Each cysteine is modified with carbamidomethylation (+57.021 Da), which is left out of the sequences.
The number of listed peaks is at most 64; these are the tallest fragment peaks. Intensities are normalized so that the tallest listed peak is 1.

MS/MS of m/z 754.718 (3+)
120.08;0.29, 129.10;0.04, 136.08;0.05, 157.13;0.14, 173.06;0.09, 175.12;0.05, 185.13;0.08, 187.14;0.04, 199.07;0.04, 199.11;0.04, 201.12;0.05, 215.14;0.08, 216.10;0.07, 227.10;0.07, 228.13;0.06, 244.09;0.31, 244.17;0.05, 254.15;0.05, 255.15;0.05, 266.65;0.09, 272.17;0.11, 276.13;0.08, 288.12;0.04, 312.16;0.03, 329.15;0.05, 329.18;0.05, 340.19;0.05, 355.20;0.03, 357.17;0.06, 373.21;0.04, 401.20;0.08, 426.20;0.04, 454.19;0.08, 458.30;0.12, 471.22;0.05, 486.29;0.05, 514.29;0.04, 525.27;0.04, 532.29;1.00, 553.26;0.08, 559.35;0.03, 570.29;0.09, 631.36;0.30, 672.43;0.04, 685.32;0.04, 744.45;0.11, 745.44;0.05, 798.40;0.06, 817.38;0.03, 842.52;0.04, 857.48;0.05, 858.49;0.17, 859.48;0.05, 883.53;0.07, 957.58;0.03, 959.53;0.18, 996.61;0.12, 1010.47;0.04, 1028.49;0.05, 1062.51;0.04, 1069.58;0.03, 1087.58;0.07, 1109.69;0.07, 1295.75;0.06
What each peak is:
175.12	y1
272.17	y2
532.29	y4
266.65	y4²⁺
631.36	y5
744.45	y6
858.49	y7
959.53	y8
1087.58	y9
173.06	b2
244.09	b3
357.17	b4
471.22	b5
570.29	b6
685.32	b7
798.40	b8
1028.49	b10
255.15	y2-NH3
1069.58	y9-H2O
454.19	b5-NH3
553.26	b6-NH3
1010.47	b10-H2O
216.10	a3
329.18	a4
157.13	int. AL-CO
185.13	int. AL
187.14	int. LT-CO
215.14	int. LT
228.13	int. LN
276.13	int. FQ
329.15	int. NVD
120.08	F immonium
136.08	Y immonium
Best match: DGALNVDLTEFQTNLVPYPR, low, 50%; or DGALNVDITEFQTNLVPYPR, low, 50%
I/L variants: identical fragment masses.
Observed mass: 2261.132 Da

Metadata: Digest: trypsin. Fragmentation: HCD.